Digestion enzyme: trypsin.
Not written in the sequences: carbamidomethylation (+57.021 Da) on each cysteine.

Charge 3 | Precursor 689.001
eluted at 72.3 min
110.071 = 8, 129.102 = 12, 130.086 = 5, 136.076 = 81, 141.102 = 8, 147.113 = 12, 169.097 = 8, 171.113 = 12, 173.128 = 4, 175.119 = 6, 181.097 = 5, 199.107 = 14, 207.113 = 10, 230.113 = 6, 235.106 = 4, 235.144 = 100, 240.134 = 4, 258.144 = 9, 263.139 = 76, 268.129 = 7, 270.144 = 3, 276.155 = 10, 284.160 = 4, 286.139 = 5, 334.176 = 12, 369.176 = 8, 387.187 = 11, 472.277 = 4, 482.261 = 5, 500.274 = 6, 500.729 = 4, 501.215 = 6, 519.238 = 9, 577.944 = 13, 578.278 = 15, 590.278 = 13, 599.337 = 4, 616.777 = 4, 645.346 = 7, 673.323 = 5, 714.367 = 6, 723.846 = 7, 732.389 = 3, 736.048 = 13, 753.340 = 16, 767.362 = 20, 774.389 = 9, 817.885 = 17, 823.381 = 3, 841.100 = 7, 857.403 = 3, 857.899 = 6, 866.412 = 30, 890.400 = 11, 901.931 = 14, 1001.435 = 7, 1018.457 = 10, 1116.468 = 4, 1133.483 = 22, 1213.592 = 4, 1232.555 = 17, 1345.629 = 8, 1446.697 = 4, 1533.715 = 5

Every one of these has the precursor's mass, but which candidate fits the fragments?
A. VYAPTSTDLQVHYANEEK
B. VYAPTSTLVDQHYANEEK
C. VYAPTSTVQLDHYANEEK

(B)

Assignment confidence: almost certain
Annotated peaks: 147.113 y1+; 276.155 y2+; 519.238 y4+; 590.278 y5+; 753.340 y6+; 890.400 y7+; 1018.457 y8+; 1133.483 y9+; 1232.555 y10+; 616.777 y10++; 1345.629 y11+; 673.323 y11++; 1446.697 y12+; 723.846 y12++; 1533.715 y13+; 767.362 y13++; 817.885 y14++; 866.412 y15++; 577.944 y15+++; 901.931 y16++; 263.139 b2+; 334.176 b3+; 129.102 y1-H2O+; 130.086 y1-NH3+; 258.144 y2-H2O+; 387.187 y3-H2O+; 1001.435 y8-NH3+; 500.729 y8-H2O++; 501.215 y8-NH3++; 1116.468 y9-NH3+; 857.403 y15-H2O++; 857.899 y15-NH3++; 235.144 a2+; 141.102 internal-AP-CO; 169.097 internal-AP; 171.113 internal-PT-CO; 181.097 internal-PT-H2O; 199.107 internal-PT; 207.113 internal-YA-CO; 235.106 internal-YA; 268.129 internal-PTS-H2O; 270.144 internal-APT; 286.139 internal-PTS; 500.274 internal-PTSTL; 599.337 internal-PTSTLV; 110.071 immonium H; 136.076 immonium Y; 578.278 y15+++ isotope